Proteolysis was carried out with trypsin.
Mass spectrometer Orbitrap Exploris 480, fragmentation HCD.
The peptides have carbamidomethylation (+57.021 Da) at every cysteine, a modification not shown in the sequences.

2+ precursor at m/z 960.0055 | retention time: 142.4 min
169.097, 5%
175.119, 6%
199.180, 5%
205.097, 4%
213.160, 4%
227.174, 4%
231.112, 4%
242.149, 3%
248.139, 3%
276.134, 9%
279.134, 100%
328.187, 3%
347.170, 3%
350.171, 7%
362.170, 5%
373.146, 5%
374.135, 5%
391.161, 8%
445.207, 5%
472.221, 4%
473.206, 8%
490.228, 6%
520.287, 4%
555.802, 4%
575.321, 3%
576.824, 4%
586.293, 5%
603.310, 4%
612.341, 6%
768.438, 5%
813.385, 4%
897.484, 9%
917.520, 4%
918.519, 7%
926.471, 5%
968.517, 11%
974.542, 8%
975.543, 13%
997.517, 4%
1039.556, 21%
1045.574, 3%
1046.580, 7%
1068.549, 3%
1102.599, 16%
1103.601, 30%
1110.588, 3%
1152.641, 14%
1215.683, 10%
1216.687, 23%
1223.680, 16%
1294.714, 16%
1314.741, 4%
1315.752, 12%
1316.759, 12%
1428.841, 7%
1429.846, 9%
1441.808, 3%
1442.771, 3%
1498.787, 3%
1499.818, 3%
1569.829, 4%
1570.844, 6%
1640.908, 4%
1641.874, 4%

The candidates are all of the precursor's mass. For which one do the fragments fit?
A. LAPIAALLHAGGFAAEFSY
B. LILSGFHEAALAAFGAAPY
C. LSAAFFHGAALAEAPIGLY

B; LILSGFHEAALAAFGAAPY. How many b and y ions match? 0 for A, 14 for B and 0 for C.

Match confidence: confident
Fragment matches: [(279.134, "y2"), (350.171, "y3"), (227.174, "b2"), (768.438, "b7"), (897.484, "b8"), (968.517, "b9"), (1039.556, "b10"), (520.287, "b10++"), (1152.641, "b11"), (576.824, "b11++"), (1223.680, "b12"), (612.341, "b12++"), (1294.714, "b13"), (1569.829, "b16"), (199.180, "a2"), (169.097, "int AP"), (205.097, "int GF"), (276.134, "int AFG"), (347.170, "int AAFG"), (1570.844, "b16 isotope")]